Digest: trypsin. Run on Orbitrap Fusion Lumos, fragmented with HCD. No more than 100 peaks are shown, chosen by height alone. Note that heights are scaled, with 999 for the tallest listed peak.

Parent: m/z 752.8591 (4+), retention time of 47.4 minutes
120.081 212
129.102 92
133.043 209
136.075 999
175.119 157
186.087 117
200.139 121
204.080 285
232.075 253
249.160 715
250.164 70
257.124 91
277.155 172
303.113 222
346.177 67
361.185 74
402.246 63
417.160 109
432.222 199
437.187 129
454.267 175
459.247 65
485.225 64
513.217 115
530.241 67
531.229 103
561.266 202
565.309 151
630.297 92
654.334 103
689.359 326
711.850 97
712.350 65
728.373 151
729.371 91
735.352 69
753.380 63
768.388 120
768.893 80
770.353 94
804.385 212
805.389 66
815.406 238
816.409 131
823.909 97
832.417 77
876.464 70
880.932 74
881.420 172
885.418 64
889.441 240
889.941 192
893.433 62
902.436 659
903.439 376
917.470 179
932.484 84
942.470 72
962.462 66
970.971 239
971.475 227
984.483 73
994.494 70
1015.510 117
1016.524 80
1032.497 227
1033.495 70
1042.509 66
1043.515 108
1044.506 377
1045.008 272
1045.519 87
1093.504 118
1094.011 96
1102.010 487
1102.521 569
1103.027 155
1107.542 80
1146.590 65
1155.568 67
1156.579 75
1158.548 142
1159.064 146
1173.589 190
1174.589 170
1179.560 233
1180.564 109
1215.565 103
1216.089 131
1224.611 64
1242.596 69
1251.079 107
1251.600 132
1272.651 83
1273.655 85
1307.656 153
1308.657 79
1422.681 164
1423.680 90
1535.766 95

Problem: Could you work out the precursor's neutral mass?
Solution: From (m/z − 1.00728) × 4 we get 3007.407 Da.

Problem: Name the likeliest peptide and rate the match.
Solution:
1) YLC(+57.02)AANIDFYNQLDKFDIDKEAGER, high, 99%

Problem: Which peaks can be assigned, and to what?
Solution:
120.081: imm. F
133.043: imm. C(cam)
136.075: imm. Y
175.119: y1
186.087: internal AN
204.080: internal C(+57.02)A-CO
232.075: internal C(+57.02)A
249.160: a2
250.164: a2 isotope
257.124: internal AAN
277.155: b2
303.113: internal C(+57.02)AA
361.185: y3
432.222: y4
437.187: b3
561.266: y5
654.334: y11++
689.359: y6
711.850: y12++
712.350: y12++ isotope
768.388: y13++
768.893: y13++ isotope
804.385: y7
805.389: y7 isotope
823.909: y14-NH3++
832.417: y14++
880.932: y15-NH3++
889.441: y15++
889.941: y15++ isotope
902.436: b23+++
917.470: y8
962.462: y16-NH3++
970.971: y16++
971.475: y16++ isotope
1032.497: y9
1033.495: y9 isotope
1044.506: y17++
1045.008: y17++ isotope
1045.519: y17++ 2nd isotope
1093.504: y18-NH3++
1094.011: y18-NH3++ isotope
1102.010: y18++
1102.521: y18++ isotope
1103.027: y18++ 2nd isotope
1158.548: y19++
1179.560: y10
1180.564: y10 isotope
1215.565: y20++
1242.596: y21-NH3++
1307.656: y11
1308.657: y11 isotope
1422.681: y12
1423.680: y12 isotope
1535.766: y13

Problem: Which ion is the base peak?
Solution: The peak at m/z 136.075 is the ion imm. Y, which here means the immonium ion of tyrosine.

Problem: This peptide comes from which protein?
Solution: Glycogen [starch] synthase, liver (Gys2, Q8VCB3), residues 212 to 236.